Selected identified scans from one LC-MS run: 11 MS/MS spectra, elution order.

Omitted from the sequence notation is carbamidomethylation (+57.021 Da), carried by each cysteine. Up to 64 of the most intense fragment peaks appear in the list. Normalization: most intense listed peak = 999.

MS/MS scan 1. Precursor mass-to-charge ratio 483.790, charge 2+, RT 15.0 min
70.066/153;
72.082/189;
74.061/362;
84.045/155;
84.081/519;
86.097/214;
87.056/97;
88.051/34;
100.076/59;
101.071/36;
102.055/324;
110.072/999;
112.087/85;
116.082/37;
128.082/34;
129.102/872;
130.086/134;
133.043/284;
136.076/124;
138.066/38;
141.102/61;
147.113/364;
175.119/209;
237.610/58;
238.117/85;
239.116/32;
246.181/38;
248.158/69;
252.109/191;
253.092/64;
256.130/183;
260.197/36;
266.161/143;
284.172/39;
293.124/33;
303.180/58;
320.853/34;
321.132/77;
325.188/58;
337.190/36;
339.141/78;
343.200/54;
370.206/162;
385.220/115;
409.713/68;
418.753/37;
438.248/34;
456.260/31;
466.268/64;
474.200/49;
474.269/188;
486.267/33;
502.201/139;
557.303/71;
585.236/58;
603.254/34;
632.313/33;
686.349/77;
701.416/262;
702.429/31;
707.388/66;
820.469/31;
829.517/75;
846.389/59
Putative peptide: HKAAEVALK (fairly high, 95%)
Bond coverage: 4 of 8; From protein: RISC-loading complex subunit TARBP2 (TARBP2, Q15633); Taxon: Homo sapiens; Neutral mass: 965.565 Da
Assigned peaks: 110.072: Imm-H, 129.102: y1-H2O, 84.081: Imm-K-NH3, 147.113: y1, 102.055: Imm-E, 701.416: y7, 86.097: Imm-L/I, 72.082: Imm-V, 84.045: Imm-E-H2O, 266.161: b2, 130.086: y1-NH3, 829.517: y8, 707.388: b7, 260.197: y2, 820.469: b8

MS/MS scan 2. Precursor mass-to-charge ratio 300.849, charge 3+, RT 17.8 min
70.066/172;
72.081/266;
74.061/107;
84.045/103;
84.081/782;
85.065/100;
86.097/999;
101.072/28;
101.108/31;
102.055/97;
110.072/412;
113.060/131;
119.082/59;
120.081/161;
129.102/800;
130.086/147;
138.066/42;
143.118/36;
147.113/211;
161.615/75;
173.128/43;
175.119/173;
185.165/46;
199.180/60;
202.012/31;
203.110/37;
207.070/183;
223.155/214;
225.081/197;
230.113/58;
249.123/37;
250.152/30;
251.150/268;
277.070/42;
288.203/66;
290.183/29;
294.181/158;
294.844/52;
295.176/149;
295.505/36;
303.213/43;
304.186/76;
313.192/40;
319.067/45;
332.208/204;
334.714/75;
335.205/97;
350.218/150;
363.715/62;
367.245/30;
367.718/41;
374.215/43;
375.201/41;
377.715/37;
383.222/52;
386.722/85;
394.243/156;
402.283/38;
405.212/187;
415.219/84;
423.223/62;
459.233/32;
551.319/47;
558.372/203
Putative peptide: HIVKEFK (high, 99%)
Bond coverage: 5 of 6; From protein: Stress-70 protein, mitochondrial (HSPA9, P38646); Taxon: Homo sapiens; Neutral mass: 899.525 Da
Assigned peaks: 86.097: Imm-L/I, 129.102: y1-H2O, 84.081: Imm-K-NH3, 110.072: Imm-H, 251.150: b2, 72.081: Imm-V, 223.155: a2, 147.113: y1, 332.208: b3-H2O, 405.212: y3-H2O, 120.081: Imm-F, 294.181: y2, 350.218: b3, 295.176: precursor-NH3(3+), 130.086: y1-NH3, 74.061: y1(2+), 84.045: Imm-E-H2O, 102.055: Imm-E, 423.223: y3, 294.844: precursor-H2O(3+), 551.319: y4, 203.110: y3-H2O(2+), 377.715: b6(2+), 101.108: Imm-K

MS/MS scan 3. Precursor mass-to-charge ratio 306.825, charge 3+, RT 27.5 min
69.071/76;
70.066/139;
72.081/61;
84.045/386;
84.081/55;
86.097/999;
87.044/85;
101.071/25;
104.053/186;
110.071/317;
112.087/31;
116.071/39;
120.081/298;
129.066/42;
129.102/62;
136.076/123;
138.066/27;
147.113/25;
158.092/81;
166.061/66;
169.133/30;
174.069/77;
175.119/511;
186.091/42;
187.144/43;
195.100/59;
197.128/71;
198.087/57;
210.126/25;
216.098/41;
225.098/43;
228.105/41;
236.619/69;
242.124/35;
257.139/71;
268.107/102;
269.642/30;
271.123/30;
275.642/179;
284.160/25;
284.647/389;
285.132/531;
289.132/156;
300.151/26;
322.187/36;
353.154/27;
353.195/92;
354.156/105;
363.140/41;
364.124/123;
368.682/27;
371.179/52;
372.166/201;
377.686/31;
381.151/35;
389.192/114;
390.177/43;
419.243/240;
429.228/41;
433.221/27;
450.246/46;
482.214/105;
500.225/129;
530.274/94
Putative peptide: FHSQLMR (fairly high, 90%)
Bond coverage: 4 of 6; From protein: Signal recognition particle 9 kDa protein (SRP9, P49458); Taxon: Homo sapiens; Neutral mass: 917.453 Da
Assigned peaks: 86.097: Imm-L/I, 285.132: b2, 175.119: y1, 84.045: Imm-Q-NH3, 110.071: Imm-H, 120.081: Imm-F, 419.243: y3, 372.166: b3, 104.053: Imm-M, 289.132: y2-NH3, 500.225: b4, 354.156: b3-H2O, 482.214: b4-H2O, 530.274: y4-NH3, 158.092: y1-NH3, 257.139: a2, 198.087: internal-SQ-H2O, 225.098: internal-HS, 216.098: internal-SQ, 377.686: y6-NH3(2+), 112.087: Imm-R-NH3, 353.154: internal-HSQ, 101.071: Imm-Q, 210.126: y3(2+)

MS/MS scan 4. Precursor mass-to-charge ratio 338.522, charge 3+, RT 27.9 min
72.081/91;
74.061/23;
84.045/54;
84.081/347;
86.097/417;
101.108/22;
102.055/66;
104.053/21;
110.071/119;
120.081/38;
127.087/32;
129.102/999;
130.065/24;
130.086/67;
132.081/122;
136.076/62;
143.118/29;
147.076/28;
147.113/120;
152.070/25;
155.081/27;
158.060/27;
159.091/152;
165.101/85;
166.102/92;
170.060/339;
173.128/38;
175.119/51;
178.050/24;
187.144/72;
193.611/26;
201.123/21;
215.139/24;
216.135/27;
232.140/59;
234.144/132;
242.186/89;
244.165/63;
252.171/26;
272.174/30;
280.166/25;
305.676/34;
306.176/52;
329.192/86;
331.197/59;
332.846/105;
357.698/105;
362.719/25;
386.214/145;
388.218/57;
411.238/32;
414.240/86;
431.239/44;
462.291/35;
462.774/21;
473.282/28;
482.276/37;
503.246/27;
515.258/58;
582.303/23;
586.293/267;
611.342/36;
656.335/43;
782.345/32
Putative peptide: WLKAEGPGR (high, 99%)
Bond coverage: 8 of 8; Neutral mass: 1012.544 Da
Assigned peaks: 86.097: Imm-L/I, 84.081: Imm-K-NH3, 586.293: y6, 159.091: Imm-W, 386.214: y4, 332.846: precursor-NH3(3+), 357.698: y7(2+), 414.240: y8(2+), 329.192: y3, 165.101: y3(2+), 102.055: Imm-E, 232.140: y2, 515.258: y5, 84.045: Imm-E-H2O, 175.119: y1, 482.276: b4-NH3, 411.238: b3-NH3, 272.174: a2, 193.611: y4(2+), 101.108: Imm-K

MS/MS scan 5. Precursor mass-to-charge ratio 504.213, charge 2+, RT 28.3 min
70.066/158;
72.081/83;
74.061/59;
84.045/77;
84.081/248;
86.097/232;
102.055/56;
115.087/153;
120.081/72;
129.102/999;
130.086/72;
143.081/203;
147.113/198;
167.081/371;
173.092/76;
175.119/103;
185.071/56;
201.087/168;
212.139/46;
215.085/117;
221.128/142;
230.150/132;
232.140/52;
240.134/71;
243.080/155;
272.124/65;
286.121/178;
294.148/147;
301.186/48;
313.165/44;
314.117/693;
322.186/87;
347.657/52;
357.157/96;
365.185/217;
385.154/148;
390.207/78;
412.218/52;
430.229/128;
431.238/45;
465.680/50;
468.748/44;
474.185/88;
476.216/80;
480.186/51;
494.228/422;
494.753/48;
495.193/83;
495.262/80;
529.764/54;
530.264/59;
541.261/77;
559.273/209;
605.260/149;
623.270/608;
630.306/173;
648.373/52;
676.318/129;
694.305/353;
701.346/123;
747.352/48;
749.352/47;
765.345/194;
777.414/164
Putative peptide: [-17.0265]-QMAAEEAM[+15.9949]K (high, 99%)
Bond coverage: 7 of 8; From protein: Double-stranded RNA-specific adenosine deaminase (ADAR, P55265); Taxon: Homo sapiens; Neutral mass: 1006.411 Da
Assigned peaks: 129.102: y1-H2O, 314.117: b3, 623.270: y5, 494.228: y4, 694.305: y6, 84.081: Imm-K-NH3, 365.185: y3, 559.273: y5-CH4SO, 143.081: internal-AA, 147.113: y1, 765.345: y7, 286.121: a3, 630.306: y6-CH4SO, 201.087: internal-AE, 243.080: b2, 115.087: internal-AA-CO, 605.260: y5-H2O, 385.154: b4, 294.148: y2, 230.150: y2-CH4SO, 430.229: y4-CH4SO, 701.346: y7-CH4SO, 215.085: a2, 357.157: a4, 476.216: y4-H2O, 84.045: a1, 173.092: internal-AE-CO, 130.086: y1-NH3, 272.124: internal-AAE, 102.055: Imm-E, 347.657: y6(2+), 301.186: y3-CH4SO

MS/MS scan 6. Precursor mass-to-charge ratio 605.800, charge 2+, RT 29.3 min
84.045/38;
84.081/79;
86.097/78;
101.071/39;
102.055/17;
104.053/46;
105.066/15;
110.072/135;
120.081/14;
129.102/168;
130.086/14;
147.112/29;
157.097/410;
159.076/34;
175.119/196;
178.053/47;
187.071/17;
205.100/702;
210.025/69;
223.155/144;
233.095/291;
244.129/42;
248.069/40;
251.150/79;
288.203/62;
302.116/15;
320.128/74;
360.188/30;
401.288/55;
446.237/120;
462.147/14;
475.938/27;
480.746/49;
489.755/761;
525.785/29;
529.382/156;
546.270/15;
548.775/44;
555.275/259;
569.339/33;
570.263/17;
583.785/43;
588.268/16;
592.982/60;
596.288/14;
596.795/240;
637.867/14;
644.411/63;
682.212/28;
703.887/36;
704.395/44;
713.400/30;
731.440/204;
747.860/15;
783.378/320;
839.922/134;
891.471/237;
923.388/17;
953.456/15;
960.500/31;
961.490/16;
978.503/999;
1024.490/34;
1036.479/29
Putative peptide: TMSCSDKILR (high, 99%)
Bond coverage: 9 of 9; From protein: Double-stranded RNA-specific adenosine deaminase (ADAR, P55265); Taxon: Homo sapiens; Neutral mass: 1209.585 Da
Assigned peaks: 978.503: y8, 489.755: y8(2+), 205.100: a2, 233.095: b2, 555.275: y9(2+), 596.795: precursor-H2O(2+), 891.471: y7, 731.440: y6, 175.119: y1, 529.382: y4, 446.237: y7(2+), 84.081: Imm-K-NH3, 86.097: Imm-L/I, 320.128: b3, 644.411: y5, 288.203: y2, 401.288: y3, 480.746: y8-H2O(2+), 104.053: Imm-M, 244.129: internal-DK, 248.069: internal-SC, 960.500: y8-H2O, 1036.479: b9, 682.212: b6, 923.388: b8, 302.116: b3-H2O, 546.270: y9-H2O(2+), 462.147: b4-H2O

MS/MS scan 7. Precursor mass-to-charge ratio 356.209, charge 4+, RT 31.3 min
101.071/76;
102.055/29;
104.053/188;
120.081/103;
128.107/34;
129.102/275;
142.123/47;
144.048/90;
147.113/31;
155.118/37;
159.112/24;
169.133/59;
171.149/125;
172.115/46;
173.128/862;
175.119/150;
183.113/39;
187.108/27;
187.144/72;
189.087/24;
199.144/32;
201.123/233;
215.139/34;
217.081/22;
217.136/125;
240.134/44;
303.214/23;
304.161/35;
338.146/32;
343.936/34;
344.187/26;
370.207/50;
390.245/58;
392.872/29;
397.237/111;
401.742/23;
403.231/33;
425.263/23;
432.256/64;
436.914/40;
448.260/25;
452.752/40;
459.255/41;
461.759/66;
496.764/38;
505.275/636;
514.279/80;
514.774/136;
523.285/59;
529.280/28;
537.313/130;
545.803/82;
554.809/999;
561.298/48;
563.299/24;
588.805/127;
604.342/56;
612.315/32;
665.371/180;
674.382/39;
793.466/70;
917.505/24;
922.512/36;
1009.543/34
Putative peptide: ITVVSEKQFSKR (high, 99%)
Bond coverage: 11 of 11; From protein: Ribosomal protein eL22-like (RPL22L1, Q6P5R6); Taxon: Homo sapiens; Neutral mass: 1420.807 Da
Assigned peaks: 554.809: y9(2+), 173.128: internal-TV-CO, 505.275: y8(2+), 201.123: internal-TV, 665.371: y5, 175.119: y1, 537.313: y4, 171.149: internal-VV-CO, 397.237: y6(2+), 120.081: Imm-F, 545.803: y9-H2O(2+), 101.071: Imm-Q, 187.144: a2, 793.466: y6, 461.759: y7(2+), 390.245: y3, 604.342: y10(2+), 370.207: y9(3+), 436.914: y11(3+), 452.752: y7-H2O(2+), 183.113: internal-TV-H2O, 496.764: y8-NH3(2+), 922.512: y7, 215.139: b2, 1009.543: y8, 403.231: y10(3+), 199.144: internal-VV, 102.055: Imm-E, 187.108: internal-VS, 189.087: internal-SE-CO, 159.112: internal-VS-CO, 303.214: y2, 217.081: internal-SE

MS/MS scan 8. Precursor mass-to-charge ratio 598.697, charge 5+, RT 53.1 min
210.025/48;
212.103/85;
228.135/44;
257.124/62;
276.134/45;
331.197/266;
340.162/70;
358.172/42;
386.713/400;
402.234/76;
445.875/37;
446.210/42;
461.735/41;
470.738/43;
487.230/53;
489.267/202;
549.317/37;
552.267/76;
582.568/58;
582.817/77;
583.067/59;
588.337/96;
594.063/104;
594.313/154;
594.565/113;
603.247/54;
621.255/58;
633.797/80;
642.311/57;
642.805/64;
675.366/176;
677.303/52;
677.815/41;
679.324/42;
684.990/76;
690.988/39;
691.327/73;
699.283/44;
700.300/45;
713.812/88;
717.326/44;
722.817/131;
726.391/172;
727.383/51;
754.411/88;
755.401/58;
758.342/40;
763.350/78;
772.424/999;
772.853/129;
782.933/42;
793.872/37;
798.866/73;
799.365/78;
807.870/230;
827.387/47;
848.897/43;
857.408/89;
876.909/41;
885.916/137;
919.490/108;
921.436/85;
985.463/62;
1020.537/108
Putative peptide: EGPAHEPKFQYCVAVGAQTFPSVSAPSK (high, 99%)
Bond coverage: 15 of 27; From protein: Double-stranded RNA-specific adenosine deaminase (ADAR, P55265); Taxon: Homo sapiens; Neutral mass: 2988.449 Da
Assigned peaks: 772.424: y8, 386.713: y8(2+), 331.197: y3, 807.870: b14(2+), 489.267: y5, 675.366: y7, 885.916: b16(2+), 722.817: b12(2+), 919.490: y9, 1020.537: y10, 588.337: y6, 857.408: b15(2+), 713.812: b12-H2O(2+), 754.411: y8-H2O, 921.436: b17(2+), 633.797: b11-H2O(2+), 763.350: b13-H2O(2+), 799.365: b14-NH3(2+), 402.234: y4, 552.267: b10-H2O(2+), 691.327: b19(3+) M+1, 798.866: b14-H2O(2+), 642.805: b11(2+), 257.124: internal-GAQ, 985.463: b18(2+), 621.255: b6, 755.401: y8-NH3, 603.247: b6-H2O, 700.300: b7-H2O, 276.134: internal-FQ, 228.135: internal-AVG, 848.897: b15-NH3(2+), 358.172: internal-GAQT, 876.909: b16-H2O(2+), 690.988: b19(3+)

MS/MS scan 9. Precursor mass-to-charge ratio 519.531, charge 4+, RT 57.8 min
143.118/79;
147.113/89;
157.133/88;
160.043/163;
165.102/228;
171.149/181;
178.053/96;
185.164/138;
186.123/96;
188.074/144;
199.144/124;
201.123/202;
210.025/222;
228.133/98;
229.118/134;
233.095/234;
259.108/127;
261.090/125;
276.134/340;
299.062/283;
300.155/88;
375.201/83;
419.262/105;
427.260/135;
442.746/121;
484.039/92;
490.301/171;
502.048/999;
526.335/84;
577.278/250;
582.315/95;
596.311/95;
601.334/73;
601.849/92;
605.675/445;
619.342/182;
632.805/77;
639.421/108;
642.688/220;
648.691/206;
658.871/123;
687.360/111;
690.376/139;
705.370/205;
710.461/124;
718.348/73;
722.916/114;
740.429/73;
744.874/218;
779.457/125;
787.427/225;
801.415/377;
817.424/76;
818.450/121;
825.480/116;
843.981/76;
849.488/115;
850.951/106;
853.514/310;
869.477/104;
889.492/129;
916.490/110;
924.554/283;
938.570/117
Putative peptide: MEGAEINKSLLALKECIR (high, 99%)
Bond coverage: 10 of 17; From protein: Kinesin-like protein KIF2C (KIF2C, Q99661); Taxon: Homo sapiens; Neutral mass: 2074.095 Da
Assigned peaks: 605.675: y16(3+), 577.278: y4, 233.095: a2, 648.691: y17(3+), 705.370: y5, 889.492: y7, 261.090: b2, 779.457: y13(2+), 818.450: y6, 722.916: y12(2+), 687.360: y5-H2O, 601.849: y10(2+), 843.981: y14(2+)

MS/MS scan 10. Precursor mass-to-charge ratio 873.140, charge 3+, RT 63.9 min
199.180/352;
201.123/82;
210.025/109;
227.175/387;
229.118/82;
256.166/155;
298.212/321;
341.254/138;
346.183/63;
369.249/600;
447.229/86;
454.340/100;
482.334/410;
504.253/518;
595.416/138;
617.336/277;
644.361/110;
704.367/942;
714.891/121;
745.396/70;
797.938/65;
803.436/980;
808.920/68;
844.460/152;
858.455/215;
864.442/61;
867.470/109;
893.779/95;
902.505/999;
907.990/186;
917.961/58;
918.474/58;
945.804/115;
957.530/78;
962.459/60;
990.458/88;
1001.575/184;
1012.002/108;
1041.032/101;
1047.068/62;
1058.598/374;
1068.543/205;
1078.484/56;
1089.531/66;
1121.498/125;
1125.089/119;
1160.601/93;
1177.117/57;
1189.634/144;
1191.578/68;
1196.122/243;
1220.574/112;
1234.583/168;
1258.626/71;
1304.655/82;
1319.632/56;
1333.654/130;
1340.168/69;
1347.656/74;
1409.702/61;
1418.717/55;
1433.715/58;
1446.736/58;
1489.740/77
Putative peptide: ILAAIIMKKDSEDMGVVVSLGTGNR (high, 99%)
Bond coverage: 17 of 24; From protein: Double-stranded RNA-specific adenosine deaminase (ADAR, P55265); Taxon: Homo sapiens; Neutral mass: 2616.398 Da
Assigned peaks: 902.505: y9, 803.436: y8, 704.367: y7, 369.249: b4, 504.253: y5, 482.334: b5, 227.175: b2, 1058.598: y11, 199.180: a2, 298.212: b3, 617.336: y6, 1196.122: y23(2+), 858.455: b16(2+), 1068.543: y20(2+), 907.990: b17(2+), 1001.575: y10, 256.166: internal-LAA, 1189.634: y12, 341.254: a4, 595.416: b6, 714.891: b13(2+), 1125.089: y21(2+), 867.470: precursor-NH3(3+), 1012.002: y19(2+), 454.340: a5, 1160.601: y22(2+), 447.229: y4, 201.123: internal-SL, 1304.655: y13, 957.530: b18(2+), 808.920: b15(2+), 346.183: y3, 1433.715: y14

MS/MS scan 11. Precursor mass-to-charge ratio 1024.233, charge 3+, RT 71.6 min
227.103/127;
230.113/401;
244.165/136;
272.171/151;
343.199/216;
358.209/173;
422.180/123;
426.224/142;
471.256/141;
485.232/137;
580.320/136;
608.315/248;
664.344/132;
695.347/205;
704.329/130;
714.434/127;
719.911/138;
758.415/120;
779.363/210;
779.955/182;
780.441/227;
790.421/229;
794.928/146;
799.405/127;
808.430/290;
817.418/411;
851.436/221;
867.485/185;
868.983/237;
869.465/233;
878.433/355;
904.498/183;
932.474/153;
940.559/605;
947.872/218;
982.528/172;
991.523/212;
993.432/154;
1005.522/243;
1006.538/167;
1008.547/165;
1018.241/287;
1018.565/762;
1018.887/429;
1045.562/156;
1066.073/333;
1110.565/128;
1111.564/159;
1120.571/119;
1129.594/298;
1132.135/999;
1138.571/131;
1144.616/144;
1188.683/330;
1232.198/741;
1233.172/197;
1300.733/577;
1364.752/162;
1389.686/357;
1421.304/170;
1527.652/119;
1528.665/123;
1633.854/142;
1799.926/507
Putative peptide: TQLQHSLPLLLICDNLRDPGNLGTILR (fairly high, 90%)
Bond coverage: 10 of 26; From protein: rRNA methyltransferase 3, mitochondrial (MRM3, Q9HC36); Taxon: Homo sapiens; Neutral mass: 3069.677 Da
Assigned peaks: 1132.135: y20(2+), 1018.565: b9, 1232.198: y22(2+), 940.559: y9, 1300.733: y23(2+), 230.113: b2, 1066.073: b18(2+), 1188.683: y21(2+), 808.430: b7, 1018.241: precursor-H2O(3+), 608.315: b5, 790.421: b7-H2O, 780.441: a7, 343.199: b3, 695.347: b6, 1421.304: y25(2+), 1008.547: b17(2+), 1364.752: y24(2+), 471.256: b4, 719.911: y13(2+), 580.320: a5

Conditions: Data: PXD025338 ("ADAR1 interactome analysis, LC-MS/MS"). The sample originates from Homo sapiens. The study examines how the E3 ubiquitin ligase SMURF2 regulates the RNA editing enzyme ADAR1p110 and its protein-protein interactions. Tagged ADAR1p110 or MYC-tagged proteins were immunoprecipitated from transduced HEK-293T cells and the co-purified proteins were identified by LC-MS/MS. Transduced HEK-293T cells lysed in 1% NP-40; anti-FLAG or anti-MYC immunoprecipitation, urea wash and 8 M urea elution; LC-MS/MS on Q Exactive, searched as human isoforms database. The sample: strain: HEK-293T; material: cells. The digest was prepared with trypsin. Recorded with HCD fragmentation (instrument: Q Exactive).